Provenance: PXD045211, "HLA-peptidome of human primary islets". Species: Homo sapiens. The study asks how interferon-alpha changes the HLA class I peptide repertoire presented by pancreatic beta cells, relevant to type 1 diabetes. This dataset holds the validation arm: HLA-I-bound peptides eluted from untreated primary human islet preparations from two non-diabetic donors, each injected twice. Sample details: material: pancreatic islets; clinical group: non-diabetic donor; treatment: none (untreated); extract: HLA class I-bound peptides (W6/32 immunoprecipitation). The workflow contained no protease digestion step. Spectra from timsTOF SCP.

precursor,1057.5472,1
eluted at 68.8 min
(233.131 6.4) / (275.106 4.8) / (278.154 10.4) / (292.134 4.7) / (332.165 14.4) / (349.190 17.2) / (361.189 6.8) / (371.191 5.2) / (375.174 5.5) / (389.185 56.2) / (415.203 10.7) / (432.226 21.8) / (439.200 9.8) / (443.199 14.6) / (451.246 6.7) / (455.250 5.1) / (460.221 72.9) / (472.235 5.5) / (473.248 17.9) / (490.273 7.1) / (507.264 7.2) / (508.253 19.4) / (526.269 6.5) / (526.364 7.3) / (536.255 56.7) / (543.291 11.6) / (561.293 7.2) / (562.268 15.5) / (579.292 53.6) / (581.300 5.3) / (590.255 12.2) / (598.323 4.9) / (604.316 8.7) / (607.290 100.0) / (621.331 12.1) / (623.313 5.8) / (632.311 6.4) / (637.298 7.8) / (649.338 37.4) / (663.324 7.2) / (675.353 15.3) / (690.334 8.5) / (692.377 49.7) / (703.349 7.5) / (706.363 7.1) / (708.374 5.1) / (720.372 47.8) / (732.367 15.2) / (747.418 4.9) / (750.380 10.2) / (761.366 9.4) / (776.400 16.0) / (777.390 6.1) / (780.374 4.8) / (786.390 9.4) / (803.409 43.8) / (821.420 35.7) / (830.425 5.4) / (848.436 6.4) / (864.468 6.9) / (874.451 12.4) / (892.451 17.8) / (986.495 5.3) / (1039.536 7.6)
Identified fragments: 332.165 [b3], 389.185 [int PYQ], 432.226 [a4], 439.200 [int YQF], 443.199 [b4-17], 451.246 [y4], 460.221 [b4], 490.273 [int QFLT], 536.255 [int PYQF], 579.292 [a5], 590.255 [b5-17], 598.323 [y5], 607.290 [b5], 649.338 [int PYQFL], 692.377 [a6], 703.349 [b6-17], 708.374 [y6-18], 720.372 [b6], 750.380 [int PYQFLT], 803.409 [b7-18], 821.420 [b7], 864.468 [a8], 874.451 [b8-18], 892.451 [b8], 986.495 [y8], 1039.536 [precursor-18]
What it could be: {"APYQFLTAF": "99%"}
Mods: none; Chemical formula: C53H72N10O13; Calculated monoisotopic mass: 1056.5280 Da; Precursor error: +11.2 ppm; Bonds covered: 7 of 8; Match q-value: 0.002; Protein: Serine/threonine-protein kinase ATR (ATR, Q13535); Location: 2134-2142; Protein's organism: Homo sapiens; Observed mass: 1056.540 Da; Residues whose order the peaks leave open: P2-Y3